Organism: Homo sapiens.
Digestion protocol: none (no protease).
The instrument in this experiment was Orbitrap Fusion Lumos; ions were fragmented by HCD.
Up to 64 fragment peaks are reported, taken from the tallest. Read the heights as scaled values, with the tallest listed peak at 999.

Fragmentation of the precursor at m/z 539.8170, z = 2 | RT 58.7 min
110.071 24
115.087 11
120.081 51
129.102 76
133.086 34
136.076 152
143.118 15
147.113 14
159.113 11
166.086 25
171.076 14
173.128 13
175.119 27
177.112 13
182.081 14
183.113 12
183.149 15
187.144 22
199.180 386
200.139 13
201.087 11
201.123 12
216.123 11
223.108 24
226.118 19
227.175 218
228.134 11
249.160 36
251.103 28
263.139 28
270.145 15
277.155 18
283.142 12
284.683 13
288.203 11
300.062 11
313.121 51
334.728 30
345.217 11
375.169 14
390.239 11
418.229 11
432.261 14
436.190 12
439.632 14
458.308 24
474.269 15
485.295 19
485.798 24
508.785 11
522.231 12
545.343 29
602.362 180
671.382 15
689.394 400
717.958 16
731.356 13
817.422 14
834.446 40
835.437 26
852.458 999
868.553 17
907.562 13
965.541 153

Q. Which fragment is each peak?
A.
175.119 y1 +R
288.203 y2 +L
458.308 y4 +GI
545.343 y5 +S
602.362 y6 +G
689.394 y7 +S
852.458 y8 +Y
965.541 y9 +L
227.175 b2 +IL
390.239 b3 +Y
671.382 y7-H2O
834.446 y8-H2O
835.437 y8-NH3
474.269 y9-H2O²⁺
199.180 a2
223.108 internal YS-CO
249.160 internal LY-CO
251.103 internal YS
277.155 internal LY
136.076 imm Y

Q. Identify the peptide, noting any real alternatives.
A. {"ILYSGSGILR": "confident"}

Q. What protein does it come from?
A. Microsomal triglyceride transfer protein large subunit (MTTP, P55157), residues 635 to 644.

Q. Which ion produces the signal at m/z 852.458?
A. m/z: 852.458 | Ion: y8 | Description: the last 8 residues (YSGSGILR), charge 1+

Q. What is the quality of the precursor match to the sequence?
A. Calculated m/z 539.8164 implies an error of +1.1 ppm.

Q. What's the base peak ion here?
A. m/z 852.458 is labelled y8, which refers to the last 8 residues (YSGSGILR), charge 1+.